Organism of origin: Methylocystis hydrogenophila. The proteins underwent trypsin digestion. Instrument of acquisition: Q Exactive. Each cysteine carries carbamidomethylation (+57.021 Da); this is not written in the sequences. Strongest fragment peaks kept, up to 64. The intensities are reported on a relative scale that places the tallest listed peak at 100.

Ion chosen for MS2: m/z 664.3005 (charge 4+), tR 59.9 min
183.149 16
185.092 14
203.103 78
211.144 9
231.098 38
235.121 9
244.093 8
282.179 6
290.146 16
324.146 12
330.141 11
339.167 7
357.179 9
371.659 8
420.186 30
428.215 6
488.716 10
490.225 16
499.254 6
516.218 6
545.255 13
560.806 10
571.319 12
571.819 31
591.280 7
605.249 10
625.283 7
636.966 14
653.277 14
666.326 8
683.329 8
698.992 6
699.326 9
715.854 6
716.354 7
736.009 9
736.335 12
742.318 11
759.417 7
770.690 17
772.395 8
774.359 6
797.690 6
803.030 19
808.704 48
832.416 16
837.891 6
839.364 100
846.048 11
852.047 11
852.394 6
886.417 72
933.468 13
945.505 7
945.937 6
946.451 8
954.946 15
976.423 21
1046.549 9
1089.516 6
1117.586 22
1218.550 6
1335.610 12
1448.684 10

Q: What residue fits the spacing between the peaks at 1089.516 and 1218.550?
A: Subtraction gives 129.034, which matches the residue mass of glutamate (E) (129.043).

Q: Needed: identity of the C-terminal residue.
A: Arginine, R.

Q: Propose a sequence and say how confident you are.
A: TENSQWHPEDVLEIHPHDAEDR (99%)

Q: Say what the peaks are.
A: 203.103 [a2], 231.098 [b2], 235.121 [internal HP], 244.093 [internal EN], 290.146 [y2], 324.146 [internal WH], 330.141 [internal NSQ], 371.659 [y6^2], 420.186 [y7^2], 488.716 [y8^2], 490.225 [y4], 516.218 [internal NSQW], 545.255 [y9^2], 591.280 [y15^3], 605.249 [y5], 636.966 [y16^3], 653.277 [b11-H2O^2], 666.326 [y11^2], 683.329 [internal PEDVLE], 698.992 [y17^3], 699.326 [y17^3 M+1], 715.854 [y12^2], 716.354 [y12^2 M+1], 742.318 [y6], 770.690 [y19^3], 808.704 [y20^3], 837.891 [y14^2], 839.364 [y7], 886.417 [y15^2], 945.937 [y16-H2O^2], 954.946 [y16^2], 976.423 [y8], 1089.516 [y9], 1218.550 [y10]

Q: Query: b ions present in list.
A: b2.

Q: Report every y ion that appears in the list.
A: y2, y4, y5, y6, y7, y8, y9, y10, y11, y12, y14, y15, y16, y17, y19 and y20.